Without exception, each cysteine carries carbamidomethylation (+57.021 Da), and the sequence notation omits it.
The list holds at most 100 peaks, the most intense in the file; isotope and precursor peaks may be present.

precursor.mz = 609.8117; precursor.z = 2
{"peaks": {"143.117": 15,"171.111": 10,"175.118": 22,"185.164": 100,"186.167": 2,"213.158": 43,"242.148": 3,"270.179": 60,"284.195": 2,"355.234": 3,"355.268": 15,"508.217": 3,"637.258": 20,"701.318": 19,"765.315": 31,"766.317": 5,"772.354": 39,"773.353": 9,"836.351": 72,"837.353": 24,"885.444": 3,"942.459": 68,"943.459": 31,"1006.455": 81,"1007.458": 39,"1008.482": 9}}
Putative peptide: VLGLAQEM(ox)ADR (confidence 0.99)
Modified residues: oxidation on M8
Monoisotopic mass: 1217.6074 Da
Mass error: +1.2 ppm
Cleavages seen: 7 of 10
Neutral mass: 1217.609 Da
Order not shown by the fragments: V1-L2, M8-D10
Fragment annotation: 143.117 is internal LG-CO, 171.111 is internal LG, 175.118 is y1, 185.164 is a2, 186.167 is a2 iso1, 213.158 is b2, 242.148 is internal GLA, 270.179 is b3, 284.195 is internal LGL, 355.234 is internal LGLA, 508.217 is y4, 637.258 is y5, 701.318 is y6-CH4SO, 765.315 is y6, 766.317 is y6 iso1, 772.354 is y7-CH4SO, 773.353 is y7-CH4SO iso1, 836.351 is y7, 837.353 is y7 iso1, 942.459 is y9-CH4SO, 943.459 is y9-CH4SO iso1, 1006.455 is y9, 1007.458 is y9 iso1

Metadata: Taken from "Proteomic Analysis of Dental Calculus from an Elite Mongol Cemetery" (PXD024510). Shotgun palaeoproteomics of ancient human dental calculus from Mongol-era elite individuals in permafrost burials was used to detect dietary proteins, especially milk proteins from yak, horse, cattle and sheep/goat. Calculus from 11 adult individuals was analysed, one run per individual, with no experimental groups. The sample: organism: Homo sapiens; material: dental calculus (archaeological); extract: SP3 protein extraction, trypsin digest. Protease used: trypsin.